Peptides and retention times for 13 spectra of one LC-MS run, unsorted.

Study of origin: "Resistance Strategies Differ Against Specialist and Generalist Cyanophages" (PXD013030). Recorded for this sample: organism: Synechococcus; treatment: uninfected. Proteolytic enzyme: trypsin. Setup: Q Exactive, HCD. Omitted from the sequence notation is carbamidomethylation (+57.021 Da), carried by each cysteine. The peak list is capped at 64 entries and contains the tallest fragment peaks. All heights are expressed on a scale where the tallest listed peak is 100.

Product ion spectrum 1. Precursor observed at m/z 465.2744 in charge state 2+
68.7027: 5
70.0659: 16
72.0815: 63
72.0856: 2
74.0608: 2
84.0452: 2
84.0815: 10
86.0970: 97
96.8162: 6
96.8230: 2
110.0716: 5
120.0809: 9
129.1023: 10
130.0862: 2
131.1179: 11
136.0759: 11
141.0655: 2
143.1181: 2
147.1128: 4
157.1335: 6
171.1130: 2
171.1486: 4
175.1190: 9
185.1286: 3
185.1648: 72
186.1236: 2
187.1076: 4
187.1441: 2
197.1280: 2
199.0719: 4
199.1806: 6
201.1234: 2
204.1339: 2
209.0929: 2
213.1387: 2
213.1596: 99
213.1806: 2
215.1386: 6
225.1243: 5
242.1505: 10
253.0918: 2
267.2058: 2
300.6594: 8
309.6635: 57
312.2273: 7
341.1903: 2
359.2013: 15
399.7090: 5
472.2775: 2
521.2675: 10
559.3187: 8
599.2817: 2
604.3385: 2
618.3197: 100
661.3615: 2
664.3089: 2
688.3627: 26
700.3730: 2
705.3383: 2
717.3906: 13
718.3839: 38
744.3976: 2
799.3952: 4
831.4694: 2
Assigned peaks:
ion	m/z
y1	175.1190
y5	521.2675
y6	618.3197
y6^2	309.6635
y7	717.3906
y7^2	359.2013
b2	213.1596
b3	312.2273
y6-H2O^2	300.6594
a2	185.1648
internal VP	197.1280
imm(P)	70.0659
imm(V)	72.0815
imm(T)	74.0608
imm(L/I)	86.0970
Best candidate: VLVPGTSTR, probability 90%
Retention time: 69.4 min

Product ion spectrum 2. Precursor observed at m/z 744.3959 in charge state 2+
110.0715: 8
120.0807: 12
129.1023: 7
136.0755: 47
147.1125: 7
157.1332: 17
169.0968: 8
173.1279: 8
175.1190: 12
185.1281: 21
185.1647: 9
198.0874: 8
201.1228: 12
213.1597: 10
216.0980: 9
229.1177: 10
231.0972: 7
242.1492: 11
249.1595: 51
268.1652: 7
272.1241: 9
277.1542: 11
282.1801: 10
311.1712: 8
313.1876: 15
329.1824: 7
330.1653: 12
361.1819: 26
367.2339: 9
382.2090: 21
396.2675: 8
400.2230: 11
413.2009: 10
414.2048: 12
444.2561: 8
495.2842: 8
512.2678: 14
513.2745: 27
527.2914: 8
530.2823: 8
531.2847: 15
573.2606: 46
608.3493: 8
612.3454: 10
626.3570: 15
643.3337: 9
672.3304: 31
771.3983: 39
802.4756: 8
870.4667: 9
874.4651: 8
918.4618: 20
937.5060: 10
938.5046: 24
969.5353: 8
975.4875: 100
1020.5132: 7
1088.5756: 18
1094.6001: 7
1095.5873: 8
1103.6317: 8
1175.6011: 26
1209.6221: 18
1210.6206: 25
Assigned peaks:
ion	m/z
y1	175.1190
y3	361.1819
y5	573.2606
y6	672.3304
y7	771.3983
y8	918.4618
y9	975.4875
y10	1088.5756
y11	1175.6011
b2	185.1281
b3	313.1876
b4	400.2230
y12-H2O^2	643.3337
b4-H2O	382.2090
b5-H2O	495.2842
a2	157.1332
internal SL-CO	173.1279
internal QS-H2O	198.0874
internal SL	201.1228
internal QS	216.0980
internal LQ	242.1492
internal LQS-H2O	311.1712
internal LQS	329.1824
imm(F)	120.0807
Best candidate: ALQSLGFVVPDGER, probability 99%
Retention time: 162.5 min

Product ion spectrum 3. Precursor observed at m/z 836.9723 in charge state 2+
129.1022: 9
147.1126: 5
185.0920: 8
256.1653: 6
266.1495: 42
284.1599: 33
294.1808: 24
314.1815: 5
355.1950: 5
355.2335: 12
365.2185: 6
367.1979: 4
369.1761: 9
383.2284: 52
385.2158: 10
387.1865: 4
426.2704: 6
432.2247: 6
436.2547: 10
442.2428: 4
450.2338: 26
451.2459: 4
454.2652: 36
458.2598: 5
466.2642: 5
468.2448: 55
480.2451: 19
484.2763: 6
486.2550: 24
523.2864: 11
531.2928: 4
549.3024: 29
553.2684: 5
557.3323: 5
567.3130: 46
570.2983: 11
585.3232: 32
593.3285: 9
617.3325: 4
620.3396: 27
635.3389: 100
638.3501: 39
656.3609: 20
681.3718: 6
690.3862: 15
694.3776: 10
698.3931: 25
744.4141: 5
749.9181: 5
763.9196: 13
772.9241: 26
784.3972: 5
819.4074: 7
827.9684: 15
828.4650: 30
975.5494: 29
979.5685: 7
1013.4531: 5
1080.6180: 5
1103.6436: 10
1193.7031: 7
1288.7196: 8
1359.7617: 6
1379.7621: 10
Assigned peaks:
ion	m/z
y1	147.1126
y2	294.1808
y4	480.2451
y5	593.3285
y6	694.3776
y9	975.5494
y10	1103.6436
y12	1288.7196
y13	1359.7617
y14^2	744.4141
y15^2	772.9241
b3	314.1815
b4	385.2158
b5	442.2428
b6	570.2983
b7	698.3931
b10	979.5685
b11	1080.6180
b12	1193.7031
b14	1379.7621
b14^2	690.3862
b15^2	763.9196
y1-H2O	129.1022
b6-NH3	553.2684
b7-NH3	681.3718
precursor-H2O^2	827.9684
precursor-NH3^2	828.4650
internal PALT	383.2284
Best candidate: KGQAGQKPALTIGEFK, probability 99%
Retention time: 100.3 min

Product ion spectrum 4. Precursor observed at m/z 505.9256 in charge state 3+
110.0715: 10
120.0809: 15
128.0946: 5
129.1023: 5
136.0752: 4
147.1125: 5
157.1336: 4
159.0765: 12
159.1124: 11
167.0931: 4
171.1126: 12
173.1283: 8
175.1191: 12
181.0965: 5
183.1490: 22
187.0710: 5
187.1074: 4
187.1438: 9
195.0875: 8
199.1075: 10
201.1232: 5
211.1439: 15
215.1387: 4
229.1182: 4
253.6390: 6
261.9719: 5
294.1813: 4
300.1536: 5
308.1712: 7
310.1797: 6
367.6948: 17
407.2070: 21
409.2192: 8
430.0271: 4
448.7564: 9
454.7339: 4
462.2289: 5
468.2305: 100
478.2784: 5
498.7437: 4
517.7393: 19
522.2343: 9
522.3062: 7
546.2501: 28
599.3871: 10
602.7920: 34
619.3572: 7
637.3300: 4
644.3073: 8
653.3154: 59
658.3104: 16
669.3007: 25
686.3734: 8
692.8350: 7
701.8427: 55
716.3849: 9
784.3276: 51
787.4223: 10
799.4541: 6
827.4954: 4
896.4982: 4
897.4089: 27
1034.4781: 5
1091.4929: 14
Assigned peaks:
ion	m/z
y1	175.1191
y3	407.2070
y4	522.2343
y5	669.3007
y6	784.3276
y7	897.4089
y8	1034.4781
y8^2	517.7393
y9	1091.4929
y9^2	546.2501
y10^2	602.7920
y11^2	653.3154
y12^2	701.8427
y12^3	468.2305
b2	211.1439
b6	619.3572
b6^2	310.1797
y11-H2O^2	644.3073
y12-H2O^2	692.8350
b3-H2O	294.1813
a2	183.1490
internal GH-CO	167.0931
internal LG	171.1126
internal PT-H2O	181.0965
internal TL-CO	187.1438
internal GH	195.0875
internal PT	199.1075
internal ID-CO	201.1232
internal TL	215.1387
internal ID	229.1182
internal LGH	308.1712
internal TLGH	409.2192
imm(H)	110.0715
imm(F)	120.0809
Best candidate: LPTLGHIDFDTMR, probability 99%
Retention time: 169.8 min

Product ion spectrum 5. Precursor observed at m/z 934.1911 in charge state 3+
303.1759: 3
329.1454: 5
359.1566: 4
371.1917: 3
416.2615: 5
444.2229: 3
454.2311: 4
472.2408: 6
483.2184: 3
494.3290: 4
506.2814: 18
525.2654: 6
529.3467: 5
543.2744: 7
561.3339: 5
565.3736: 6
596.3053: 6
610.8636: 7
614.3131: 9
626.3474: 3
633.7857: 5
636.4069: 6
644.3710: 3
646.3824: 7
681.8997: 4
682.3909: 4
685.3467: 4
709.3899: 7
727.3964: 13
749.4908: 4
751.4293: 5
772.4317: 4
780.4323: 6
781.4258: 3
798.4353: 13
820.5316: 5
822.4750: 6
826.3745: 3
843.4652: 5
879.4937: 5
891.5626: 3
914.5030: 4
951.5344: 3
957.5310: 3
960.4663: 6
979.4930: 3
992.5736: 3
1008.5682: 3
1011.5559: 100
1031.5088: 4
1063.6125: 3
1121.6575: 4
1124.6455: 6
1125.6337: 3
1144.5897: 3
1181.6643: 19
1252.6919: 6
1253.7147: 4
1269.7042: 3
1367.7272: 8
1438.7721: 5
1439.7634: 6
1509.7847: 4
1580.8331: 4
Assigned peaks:
ion	m/z
y2	303.1759
y3	416.2615
y4	529.3467
y5	644.3710
y6	772.4317
y7	843.4652
y8	914.5030
y9	1011.5559
y9^2	506.2814
y10	1124.6455
y11	1181.6643
y12	1252.6919
y13	1367.7272
y14	1438.7721
y15	1509.7847
y16	1580.8331
b4	359.1566
b5	472.2408
b6	543.2744
b7	614.3131
b8	727.3964
b9	798.4353
b11	1008.5682
b12	1121.6575
b5-H2O	454.2311
b6-H2O	525.2654
b7-H2O	596.3053
b8-H2O	709.3899
b9-H2O	780.4323
internal AAAD	329.1454
internal AADL	371.1917
internal PAAQD	483.2184
internal PLLVA	494.3290
internal PLLVAA	565.3736
y14+i	1439.7634
Best candidate: TAADLAALAPLLVAAADAGLPAAQDILQR, probability 99%
Retention time: 229.0 min

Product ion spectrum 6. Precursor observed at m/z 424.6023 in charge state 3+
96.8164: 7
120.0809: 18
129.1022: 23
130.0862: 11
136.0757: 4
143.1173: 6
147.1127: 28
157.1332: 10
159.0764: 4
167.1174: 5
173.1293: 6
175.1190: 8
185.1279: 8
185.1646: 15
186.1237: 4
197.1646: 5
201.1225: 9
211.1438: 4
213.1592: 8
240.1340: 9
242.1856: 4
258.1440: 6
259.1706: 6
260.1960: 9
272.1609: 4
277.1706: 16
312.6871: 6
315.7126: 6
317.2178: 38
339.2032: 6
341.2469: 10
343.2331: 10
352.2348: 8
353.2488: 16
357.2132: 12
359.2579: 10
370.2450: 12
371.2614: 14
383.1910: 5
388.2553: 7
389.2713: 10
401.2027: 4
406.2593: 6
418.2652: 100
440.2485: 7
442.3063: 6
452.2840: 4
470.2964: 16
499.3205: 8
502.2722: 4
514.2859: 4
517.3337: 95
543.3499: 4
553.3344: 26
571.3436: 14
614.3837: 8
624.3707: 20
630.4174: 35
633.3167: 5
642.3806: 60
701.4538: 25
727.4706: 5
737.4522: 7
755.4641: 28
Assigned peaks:
ion	m/z
y1	147.1127
y2	260.1960
y3	317.2178
y4	418.2652
y5	517.3337
y5^2	259.1706
y6	630.4174
y6^2	315.7126
y7	701.4538
b2	242.1856
b3	357.2132
b4	470.2964
b5	571.3436
b6	642.3806
b7	755.4641
y1-H2O	129.1022
y1-NH3	130.0862
y4-NH3^2	201.1225
y5-H2O	499.3205
b3-H2O	339.2032
b4-H2O	452.2840
b5-H2O	553.3344
b5-H2O^2	277.1706
b6-H2O	624.3707
b6-H2O^2	312.6871
b7-H2O	737.4522
a5	543.3499
a6	614.3837
a7	727.4706
internal AL-CO	157.1332
internal TG	159.0764
internal AL	185.1279
internal LV-CO	185.1646
internal LV	213.1592
internal VTG-H2O	240.1340
internal VTG	258.1440
internal TGL	272.1609
internal DLTA	401.2027
Best candidate: KLDLTALVTGLK, probability 99%
Retention time: 192.6 min

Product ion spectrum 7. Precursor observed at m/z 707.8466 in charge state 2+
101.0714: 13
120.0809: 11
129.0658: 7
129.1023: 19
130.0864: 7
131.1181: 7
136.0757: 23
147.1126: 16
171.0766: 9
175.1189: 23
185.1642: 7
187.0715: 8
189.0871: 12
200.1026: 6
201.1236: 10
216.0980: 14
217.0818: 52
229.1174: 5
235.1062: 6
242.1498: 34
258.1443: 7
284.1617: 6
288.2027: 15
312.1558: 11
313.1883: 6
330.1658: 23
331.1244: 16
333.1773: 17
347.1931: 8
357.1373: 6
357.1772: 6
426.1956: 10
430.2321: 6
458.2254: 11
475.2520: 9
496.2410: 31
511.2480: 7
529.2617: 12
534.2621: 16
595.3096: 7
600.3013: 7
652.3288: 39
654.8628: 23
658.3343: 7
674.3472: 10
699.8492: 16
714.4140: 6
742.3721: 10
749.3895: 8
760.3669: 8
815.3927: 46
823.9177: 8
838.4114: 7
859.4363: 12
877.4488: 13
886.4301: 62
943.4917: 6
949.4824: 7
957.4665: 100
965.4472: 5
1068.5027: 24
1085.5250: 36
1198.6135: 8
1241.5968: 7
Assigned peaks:
ion	m/z
y1	147.1126
y3	333.1773
y4	496.2410
y5	595.3096
y6	652.3288
y7	815.3927
y8	886.4301
y9	957.4665
y10	1085.5250
y11	1198.6135
b2	217.0818
b3	330.1658
b4	458.2254
b5	529.2617
b6	600.3013
y1-H2O	129.1023
y1-NH3	130.0864
y2-H2O	258.1443
y10-NH3	1068.5027
y10-H2O^2	534.2621
b3-H2O	312.1558
b5-H2O	511.2480
a2	189.0871
a4	430.2321
internal GE	187.0715
internal QA	200.1026
internal DI-CO	201.1236
internal DI	229.1174
internal AY	235.1062
internal IQ	242.1498
internal IQA	313.1883
internal DIQ	357.1772
imm(Q)	101.0714
imm(Y)	136.0757
Best candidate: TDIQAAYGVYGEK, probability 99%
Retention time: 117.6 min

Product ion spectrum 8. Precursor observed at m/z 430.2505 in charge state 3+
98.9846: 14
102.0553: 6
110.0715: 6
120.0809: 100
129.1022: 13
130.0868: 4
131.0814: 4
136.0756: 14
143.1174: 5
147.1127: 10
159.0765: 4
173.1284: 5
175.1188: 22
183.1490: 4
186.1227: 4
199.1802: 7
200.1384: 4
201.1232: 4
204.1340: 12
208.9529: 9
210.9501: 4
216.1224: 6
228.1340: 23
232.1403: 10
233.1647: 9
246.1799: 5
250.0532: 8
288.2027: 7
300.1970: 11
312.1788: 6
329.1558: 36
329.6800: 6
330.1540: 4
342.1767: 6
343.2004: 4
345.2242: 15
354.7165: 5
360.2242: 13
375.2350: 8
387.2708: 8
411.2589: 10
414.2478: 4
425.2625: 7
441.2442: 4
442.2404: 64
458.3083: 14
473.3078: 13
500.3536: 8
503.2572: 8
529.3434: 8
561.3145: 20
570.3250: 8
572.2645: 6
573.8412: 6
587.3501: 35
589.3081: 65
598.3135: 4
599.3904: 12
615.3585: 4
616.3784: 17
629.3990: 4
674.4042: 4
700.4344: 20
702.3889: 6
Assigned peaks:
ion	m/z
y1	147.1127
y2	246.1799
y3	360.2242
y4	473.3078
y5	587.3501
y6	700.4344
b3	329.1558
b4	442.2404
b5	589.3081
b6	702.3889
y1-H2O	129.1022
y1-NH3	130.0868
y3-NH3	343.2004
y5-NH3	570.3250
a4	414.2478
a5	561.3145
internal LN-CO	200.1384
internal LN	228.1340
internal NLN	342.1767
internal NLNV	441.2442
imm(F)	120.0809
Best candidate: RGDLFLNLNVK, probability 99%
Retention time: 149.5 min

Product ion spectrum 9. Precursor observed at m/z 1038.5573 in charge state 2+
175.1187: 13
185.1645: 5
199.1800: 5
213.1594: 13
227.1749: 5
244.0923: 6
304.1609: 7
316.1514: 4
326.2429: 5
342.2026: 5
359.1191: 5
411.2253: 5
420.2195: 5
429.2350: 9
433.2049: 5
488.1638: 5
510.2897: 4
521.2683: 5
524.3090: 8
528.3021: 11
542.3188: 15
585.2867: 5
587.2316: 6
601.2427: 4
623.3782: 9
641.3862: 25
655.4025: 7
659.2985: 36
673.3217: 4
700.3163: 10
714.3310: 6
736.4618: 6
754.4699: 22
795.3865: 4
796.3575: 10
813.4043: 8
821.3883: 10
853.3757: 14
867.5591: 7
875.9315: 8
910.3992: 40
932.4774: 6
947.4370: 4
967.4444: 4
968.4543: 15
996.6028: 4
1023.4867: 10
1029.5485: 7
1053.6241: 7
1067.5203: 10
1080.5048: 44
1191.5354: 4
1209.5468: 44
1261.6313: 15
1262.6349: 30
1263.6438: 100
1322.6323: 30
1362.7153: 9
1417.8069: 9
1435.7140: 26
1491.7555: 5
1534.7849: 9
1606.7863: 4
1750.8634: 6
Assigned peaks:
ion	m/z
y1	175.1187
y2	304.1609
y3	433.2049
y5	659.2985
y6	796.3575
y7	853.3757
y8	910.3992
y9	1023.4867
y10	1080.5048
y11	1209.5468
y12	1322.6323
y13	1435.7140
y14	1534.7849
y16	1750.8634
y16^2	875.9315
y17^2	932.4774
b2	213.1594
b3	326.2429
b5	542.3188
b6	641.3862
b7	754.4699
b8	867.5591
b9	996.6028
b10	1053.6241
b14	1417.8069
y11-H2O	1191.5354
b5-H2O	524.3090
b6-H2O	623.3782
b7-H2O	736.4618
a2	185.1645
precursor-H2O^2	1029.5485
internal LI-CO	199.1800
internal LI	227.1749
internal SEV	316.1514
internal EVL	342.2026
internal ISEV	429.2350
Best candidate: VLISEVLIEGIGGHPEEER, probability 90%
Retention time: 201.7 min

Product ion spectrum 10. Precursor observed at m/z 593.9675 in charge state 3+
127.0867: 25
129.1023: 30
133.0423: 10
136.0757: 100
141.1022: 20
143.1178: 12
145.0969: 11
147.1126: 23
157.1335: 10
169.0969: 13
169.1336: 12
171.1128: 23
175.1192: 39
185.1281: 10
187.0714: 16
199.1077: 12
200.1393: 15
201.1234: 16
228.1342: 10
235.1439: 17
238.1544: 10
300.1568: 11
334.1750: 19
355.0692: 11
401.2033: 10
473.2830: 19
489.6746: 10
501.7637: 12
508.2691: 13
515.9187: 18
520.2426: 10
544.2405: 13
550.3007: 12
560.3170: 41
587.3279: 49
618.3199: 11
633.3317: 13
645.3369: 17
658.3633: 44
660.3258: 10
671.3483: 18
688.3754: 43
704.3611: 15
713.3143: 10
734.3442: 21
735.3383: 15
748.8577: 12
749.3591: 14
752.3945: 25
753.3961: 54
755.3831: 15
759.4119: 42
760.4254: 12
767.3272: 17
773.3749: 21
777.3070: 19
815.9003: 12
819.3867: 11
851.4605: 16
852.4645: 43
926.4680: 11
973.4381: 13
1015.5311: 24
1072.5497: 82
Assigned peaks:
ion	m/z
y1	175.1192
y4	473.2830
y5	587.3279
y6	658.3633
y7	759.4119
b2	169.0969
b5	520.2426
b6	633.3317
b7	704.3611
b8	819.3867
a2	141.1022
internal IAD	300.1568
internal IADT	401.2033
imm(Y)	136.0757
Best candidate: APTSYIADTTTANAQVR, probability 99%
Retention time: 108.6 min

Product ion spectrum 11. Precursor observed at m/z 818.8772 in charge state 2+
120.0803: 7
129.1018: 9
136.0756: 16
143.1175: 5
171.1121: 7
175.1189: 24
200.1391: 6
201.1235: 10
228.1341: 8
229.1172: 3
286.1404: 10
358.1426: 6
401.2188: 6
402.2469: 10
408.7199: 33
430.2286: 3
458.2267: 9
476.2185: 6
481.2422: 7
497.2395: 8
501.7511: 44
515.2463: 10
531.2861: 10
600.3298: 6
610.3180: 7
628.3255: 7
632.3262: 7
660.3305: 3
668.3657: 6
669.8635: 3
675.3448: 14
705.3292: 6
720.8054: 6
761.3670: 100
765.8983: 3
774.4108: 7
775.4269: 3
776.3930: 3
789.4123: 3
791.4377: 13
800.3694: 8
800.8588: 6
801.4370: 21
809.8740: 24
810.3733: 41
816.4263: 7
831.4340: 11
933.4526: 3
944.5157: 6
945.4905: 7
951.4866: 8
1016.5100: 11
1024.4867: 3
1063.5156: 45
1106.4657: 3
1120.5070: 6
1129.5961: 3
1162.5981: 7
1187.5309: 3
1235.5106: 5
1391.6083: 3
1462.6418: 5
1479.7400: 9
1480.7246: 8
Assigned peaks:
ion	m/z
y1	175.1189
y3	402.2469
y4	531.2861
y5	660.3305
y6	816.4263
y8^2	501.7511
y13^2	761.3670
b2	229.1172
b3	286.1404
b10	1106.4657
b11	1235.5106
b13	1462.6418
y10-NH3	1187.5309
y12-NH3	1391.6083
a2	201.1235
precursor-H2O^2	809.8740
precursor-NH3^2	810.3733
internal LG-CO	143.1175
internal LG	171.1121
internal NI-CO	200.1391
internal NI	228.1341
imm(F)	120.0803
Best candidate: DLGFSDADREENIR, probability 90%
Retention time: 112.1 min

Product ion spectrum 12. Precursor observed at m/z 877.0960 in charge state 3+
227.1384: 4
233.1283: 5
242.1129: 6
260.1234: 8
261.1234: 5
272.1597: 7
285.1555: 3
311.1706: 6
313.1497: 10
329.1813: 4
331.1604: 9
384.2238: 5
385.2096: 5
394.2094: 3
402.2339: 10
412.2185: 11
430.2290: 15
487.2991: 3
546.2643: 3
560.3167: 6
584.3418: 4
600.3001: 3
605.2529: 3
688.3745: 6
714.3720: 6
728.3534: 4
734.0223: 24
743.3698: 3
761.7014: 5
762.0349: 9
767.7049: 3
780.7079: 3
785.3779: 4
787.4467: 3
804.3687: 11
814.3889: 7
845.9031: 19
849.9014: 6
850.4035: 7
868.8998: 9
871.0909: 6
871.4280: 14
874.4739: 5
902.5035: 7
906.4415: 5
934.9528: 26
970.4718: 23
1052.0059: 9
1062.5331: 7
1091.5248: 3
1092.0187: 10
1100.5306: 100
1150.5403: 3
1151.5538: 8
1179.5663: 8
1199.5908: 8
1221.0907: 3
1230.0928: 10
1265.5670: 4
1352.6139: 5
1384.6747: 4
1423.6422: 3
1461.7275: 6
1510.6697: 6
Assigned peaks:
ion	m/z
y4	487.2991
y9	902.5035
y10	1062.5331
y11	1199.5908
y11^2	600.3001
y13	1384.6747
y14^2	728.3534
y15^2	785.3779
y16^2	849.9014
y17^2	906.4415
y18^2	934.9528
y19^2	970.4718
y20^2	1052.0059
y21^2	1100.5306
y23^2	1179.5663
y24^2	1230.0928
b3	272.1597
b4	329.1813
b5	430.2290
y21-H2O^2	1091.5248
y21-NH3^2	1092.0187
y24-H2O^2	1221.0907
b4-H2O	311.1706
b5-H2O	412.2185
b8-H2O	743.3698
a5	402.2339
precursor-H2O^3	871.0909
precursor-NH3^3	871.4280
internal PY-CO	233.1283
internal TGT-H2O	242.1129
internal TGT	260.1234
internal PY	261.1234
y16^2+i	850.4035
Best candidate: AVTGTPYAGLENAGQHCGTSAVQAIR, probability 99%
Likely also present: FPSASDM(ox)ESVQGSIQR [z=2] - y5 560.3167, b6 605.2529, y6 688.3745, y8 874.4739, y12 1352.6139, y13 1423.6422, y14 1510.6697
Retention time: 137.9 min

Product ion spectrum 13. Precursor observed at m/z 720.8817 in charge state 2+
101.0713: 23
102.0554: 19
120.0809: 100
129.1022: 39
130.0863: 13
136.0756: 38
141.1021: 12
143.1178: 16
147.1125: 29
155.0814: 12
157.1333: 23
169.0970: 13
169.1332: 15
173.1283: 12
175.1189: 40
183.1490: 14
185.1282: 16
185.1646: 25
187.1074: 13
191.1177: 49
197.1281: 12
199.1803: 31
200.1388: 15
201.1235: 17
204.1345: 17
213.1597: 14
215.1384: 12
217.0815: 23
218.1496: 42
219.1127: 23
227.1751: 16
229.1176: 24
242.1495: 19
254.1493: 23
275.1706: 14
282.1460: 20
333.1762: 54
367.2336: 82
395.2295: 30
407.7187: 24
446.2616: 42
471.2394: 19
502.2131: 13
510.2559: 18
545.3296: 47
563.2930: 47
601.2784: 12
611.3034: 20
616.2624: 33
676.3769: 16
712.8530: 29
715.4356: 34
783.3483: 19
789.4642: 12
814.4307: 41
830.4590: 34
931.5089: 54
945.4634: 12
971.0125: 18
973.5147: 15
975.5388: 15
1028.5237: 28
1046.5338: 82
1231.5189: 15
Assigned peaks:
ion	m/z
y1	147.1125
y2	218.1496
y3	333.1762
y4	446.2616
y5	545.3296
y7	715.4356
y8	830.4590
y9	931.5089
y10	1046.5338
b3	282.1460
b4	395.2295
b5	510.2559
b6	611.3034
b8	783.3483
y1-H2O	129.1022
y1-NH3	130.0863
y2-H2O	200.1388
y2-NH3	201.1235
y10-H2O	1028.5237
a3	254.1493
a4	367.2336
imm(Q)	101.0713
Best candidate: (pyro)-QGLIDTDGIVIDAK, probability 99%
Retention time: 180.7 min